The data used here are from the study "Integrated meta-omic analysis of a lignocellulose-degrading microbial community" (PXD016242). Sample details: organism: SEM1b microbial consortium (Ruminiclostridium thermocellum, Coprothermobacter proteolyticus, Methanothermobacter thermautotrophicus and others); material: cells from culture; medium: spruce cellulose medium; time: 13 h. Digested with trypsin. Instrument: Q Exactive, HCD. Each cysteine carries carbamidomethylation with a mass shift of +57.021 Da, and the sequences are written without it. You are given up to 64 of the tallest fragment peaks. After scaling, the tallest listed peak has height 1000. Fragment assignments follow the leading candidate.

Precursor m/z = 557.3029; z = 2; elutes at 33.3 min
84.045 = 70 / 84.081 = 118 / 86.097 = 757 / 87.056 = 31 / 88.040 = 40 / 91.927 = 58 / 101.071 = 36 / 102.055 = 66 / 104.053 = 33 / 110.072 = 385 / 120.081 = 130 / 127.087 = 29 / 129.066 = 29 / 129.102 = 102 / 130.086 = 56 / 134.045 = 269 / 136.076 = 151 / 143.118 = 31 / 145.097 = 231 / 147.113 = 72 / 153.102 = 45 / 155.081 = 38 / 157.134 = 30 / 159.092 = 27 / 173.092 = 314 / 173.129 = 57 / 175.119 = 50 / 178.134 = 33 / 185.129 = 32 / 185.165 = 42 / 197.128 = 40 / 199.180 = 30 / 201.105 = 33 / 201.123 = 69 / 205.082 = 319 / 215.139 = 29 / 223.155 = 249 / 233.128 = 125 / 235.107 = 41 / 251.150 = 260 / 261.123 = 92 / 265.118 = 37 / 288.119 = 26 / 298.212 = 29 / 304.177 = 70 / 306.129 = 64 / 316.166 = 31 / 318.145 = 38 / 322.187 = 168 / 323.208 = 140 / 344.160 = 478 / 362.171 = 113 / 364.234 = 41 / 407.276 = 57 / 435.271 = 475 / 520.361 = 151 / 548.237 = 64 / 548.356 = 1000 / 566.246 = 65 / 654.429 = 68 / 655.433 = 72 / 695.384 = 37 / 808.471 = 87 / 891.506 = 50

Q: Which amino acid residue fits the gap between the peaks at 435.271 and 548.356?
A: Measured gap 113.085 versus residue mass 113.084: a match to leucine or isoleucine (L/I).

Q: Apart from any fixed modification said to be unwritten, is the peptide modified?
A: No reportable modification.

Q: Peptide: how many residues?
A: Residue count: 10.

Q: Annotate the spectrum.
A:
134.045	y1 +D
205.082	y2 +A
306.129	y3 +T
566.246	y5 +PY
251.150	b2 +HI
322.187	b3 +A
435.271	b4 +L
548.356	b5 +L
323.208	b6(2+) +P
808.471	b7 +Y
288.119	y3-H2O
548.237	y5-H2O
304.177	b3-H2O
891.506	b8-H2O
223.155	a2
407.276	a4
520.361	a5
145.097	internal TA-CO
155.081	internal TA-H2O
157.134	internal IA-CO
173.092	internal TA
185.129	internal IA
233.128	internal PY-CO
261.123	internal PY
265.118	internal YT
298.212	internal IAL
344.160	internal PYT-H2O
362.171	internal PYT
86.097	imm(L/I)
88.040	imm(D)
110.072	imm(H)
136.076	imm(Y)

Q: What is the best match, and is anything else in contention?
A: HIALLPYTAD
Confidence: very strong, 99%